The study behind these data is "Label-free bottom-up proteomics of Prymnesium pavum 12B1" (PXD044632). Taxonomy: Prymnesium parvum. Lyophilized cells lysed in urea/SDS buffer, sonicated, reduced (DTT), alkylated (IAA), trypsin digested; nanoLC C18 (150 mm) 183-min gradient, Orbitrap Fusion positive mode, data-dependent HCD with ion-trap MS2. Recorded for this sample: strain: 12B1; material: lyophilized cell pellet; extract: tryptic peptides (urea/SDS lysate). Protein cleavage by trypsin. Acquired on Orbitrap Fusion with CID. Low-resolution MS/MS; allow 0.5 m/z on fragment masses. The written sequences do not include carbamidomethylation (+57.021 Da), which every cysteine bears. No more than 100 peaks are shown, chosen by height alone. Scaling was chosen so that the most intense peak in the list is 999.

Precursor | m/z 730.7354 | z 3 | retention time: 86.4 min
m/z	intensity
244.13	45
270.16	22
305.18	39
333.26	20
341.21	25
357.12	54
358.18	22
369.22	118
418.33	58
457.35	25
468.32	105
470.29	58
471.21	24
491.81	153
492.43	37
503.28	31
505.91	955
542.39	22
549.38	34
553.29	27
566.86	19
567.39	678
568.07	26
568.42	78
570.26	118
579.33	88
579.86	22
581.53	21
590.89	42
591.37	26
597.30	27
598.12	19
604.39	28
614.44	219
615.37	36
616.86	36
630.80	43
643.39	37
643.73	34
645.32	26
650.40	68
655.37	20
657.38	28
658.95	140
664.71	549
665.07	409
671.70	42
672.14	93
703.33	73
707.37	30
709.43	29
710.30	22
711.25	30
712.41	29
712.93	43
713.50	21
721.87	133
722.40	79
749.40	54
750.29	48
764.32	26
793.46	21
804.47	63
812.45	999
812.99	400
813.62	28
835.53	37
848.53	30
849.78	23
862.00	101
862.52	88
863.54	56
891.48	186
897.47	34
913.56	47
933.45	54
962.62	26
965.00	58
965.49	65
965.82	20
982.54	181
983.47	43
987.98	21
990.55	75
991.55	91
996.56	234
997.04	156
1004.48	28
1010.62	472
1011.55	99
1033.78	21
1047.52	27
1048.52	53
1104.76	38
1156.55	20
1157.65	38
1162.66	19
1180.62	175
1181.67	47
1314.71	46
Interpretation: VVPTAVPLANAM(+15.99)PPITQAEVR
Certainty: 99%
Modified residues: oxidation on M12; Chemical formula: C97H164N26O29S; Theoretical neutral mass: 2189.1878 Da; Error: -1.6 ppm; Matched intensity: 48%; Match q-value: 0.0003; Species: Prymnesium parvum; Residues whose order the peaks leave open: P3-T4, P7-L8, P14-I15, T16-R21
Assignments: a4 (369.22) | b5 (468.32) | y9++ (505.91) | b6-H2O (549.38) | b6 (567.39) | y10-H2O++ (570.26) | y10++ (579.33) | b12++ (590.89) | y12++ (672.14) | y6 (703.33) | y13++ (707.37) | y15++ (812.45) | b9 (848.53) | y16++ (862.00) | y17++ (897.47) | y8 (913.56) | b10 (962.62) | y19++ (996.56) | y9 (1010.62) | y9 M+1 (1011.55) | b11 (1033.78) | y10 (1157.65) | b12-H2O (1162.66) | b12 (1180.62) | b12 M+1 (1181.67)